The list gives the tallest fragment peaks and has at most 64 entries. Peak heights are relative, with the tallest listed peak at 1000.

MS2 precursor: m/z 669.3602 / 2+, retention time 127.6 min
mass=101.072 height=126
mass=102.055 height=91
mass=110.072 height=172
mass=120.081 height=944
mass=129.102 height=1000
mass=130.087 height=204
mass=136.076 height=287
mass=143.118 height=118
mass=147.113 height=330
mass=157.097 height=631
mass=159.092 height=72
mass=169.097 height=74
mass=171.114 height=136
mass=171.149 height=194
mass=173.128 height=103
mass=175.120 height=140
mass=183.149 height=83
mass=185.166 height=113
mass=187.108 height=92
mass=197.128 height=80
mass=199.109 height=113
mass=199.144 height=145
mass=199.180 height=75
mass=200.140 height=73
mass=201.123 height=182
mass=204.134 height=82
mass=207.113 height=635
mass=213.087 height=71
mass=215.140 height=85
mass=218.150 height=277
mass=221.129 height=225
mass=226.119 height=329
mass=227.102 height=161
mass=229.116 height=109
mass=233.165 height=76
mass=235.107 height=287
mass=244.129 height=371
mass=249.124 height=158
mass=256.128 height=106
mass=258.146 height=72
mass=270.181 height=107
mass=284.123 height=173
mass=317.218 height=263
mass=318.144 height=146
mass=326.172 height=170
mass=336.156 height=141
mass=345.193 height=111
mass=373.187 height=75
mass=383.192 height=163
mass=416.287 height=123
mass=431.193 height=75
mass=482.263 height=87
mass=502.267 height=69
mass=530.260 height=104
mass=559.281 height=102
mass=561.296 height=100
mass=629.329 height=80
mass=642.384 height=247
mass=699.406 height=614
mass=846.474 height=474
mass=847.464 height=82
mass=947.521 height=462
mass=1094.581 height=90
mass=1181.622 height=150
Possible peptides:
- GVSFTFGPEVVAK 0.99
Mods: none
Calculated monoisotopic mass: 1336.7027 Da
Precursor error: +2.3 ppm
Matched intensity: 81%
Bond coverage: 10 of 12
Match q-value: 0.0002
Protein's organism: Caenorhabditis elegans
Observed mass: 1336.706 Da
Order taken from the database: G1-V2, P8-E9
Labelled peaks:
y1 147.113
y2 218.150
y3 317.218
y4 416.287
y6 642.384
y7 699.406
y8 846.474
y9 947.521
y10 1094.581
y11 1181.622
b2 157.097
b3 244.129
y1-NH3 130.087
y2-H2O 200.140
y2-NH3 201.123
b3-H2O 226.119
b4-H2O 373.187
a2 129.102
int. VA-CO 143.118
int. VS-H2O 169.097
int. VA 171.114
int. VV-CO 171.149
int. VS 187.108
int. PE-CO 199.109
int. VV 199.144
int. SF-CO 207.113
int. FT-CO 221.129
int. PE 227.102
int. EV 229.116
int. SF 235.107
int. FT 249.124
int. VVA 270.181
int. GPE 284.123
int. SFT-H2O 318.144
int. PEV 326.172
int. SFT 336.156
int. GPEV 383.192
int. FGPE 431.193
E immonium 102.055
F immonium 120.081

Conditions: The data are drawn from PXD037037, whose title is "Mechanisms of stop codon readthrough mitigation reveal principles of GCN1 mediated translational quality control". Species listed for the study: Caenorhabditis elegans and Homo sapiens. Peptides were produced with trypsin as the protease. Acquired on Q Exactive HF with HCD.